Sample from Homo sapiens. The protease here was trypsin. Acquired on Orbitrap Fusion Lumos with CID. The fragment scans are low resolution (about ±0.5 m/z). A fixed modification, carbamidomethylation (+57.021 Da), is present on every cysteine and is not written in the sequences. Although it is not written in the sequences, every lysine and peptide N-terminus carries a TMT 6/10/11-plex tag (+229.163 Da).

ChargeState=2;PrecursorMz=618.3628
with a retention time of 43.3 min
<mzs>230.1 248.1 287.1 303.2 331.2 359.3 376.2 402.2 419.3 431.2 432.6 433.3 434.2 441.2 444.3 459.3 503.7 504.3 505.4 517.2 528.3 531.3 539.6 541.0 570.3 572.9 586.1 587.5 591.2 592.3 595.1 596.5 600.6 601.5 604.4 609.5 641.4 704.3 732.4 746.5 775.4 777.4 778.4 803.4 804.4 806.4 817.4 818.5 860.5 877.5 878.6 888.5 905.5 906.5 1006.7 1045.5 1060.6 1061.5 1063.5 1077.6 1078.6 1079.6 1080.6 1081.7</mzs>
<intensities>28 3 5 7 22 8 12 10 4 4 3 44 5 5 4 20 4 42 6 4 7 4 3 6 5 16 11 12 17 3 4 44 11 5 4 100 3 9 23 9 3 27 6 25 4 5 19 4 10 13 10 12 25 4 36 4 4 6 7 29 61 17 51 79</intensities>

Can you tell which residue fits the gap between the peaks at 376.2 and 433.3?
The peaks are 57.1 apart, matching glycine (G) with residue mass 57.0.

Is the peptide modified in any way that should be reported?
None.

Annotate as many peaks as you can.
376.2 (y1+), 433.3 (y2+), 504.3 (y3+), 777.4 (y5+), 905.5 (y6+), 331.2 (b1+), 459.3 (b2+), 732.4 (b4+), 803.4 (b5+), 860.5 (b6+), 359.3 (y1-NH3+), 888.5 (y6-NH3+), 441.2 (b2-H2O+), 303.2 (a1+), 431.2 (a2+), 591.2 (a3+), 704.3 (a4+), 775.4 (a5+), 609.5 (prec-H2O++), 434.2 (y2+ iso1), 505.4 (y3+ iso1), 778.4 (y5+ iso1), 804.4 (b5+ iso1), 906.5 (y6+ iso1)

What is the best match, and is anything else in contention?
TQCLAGK, 0.95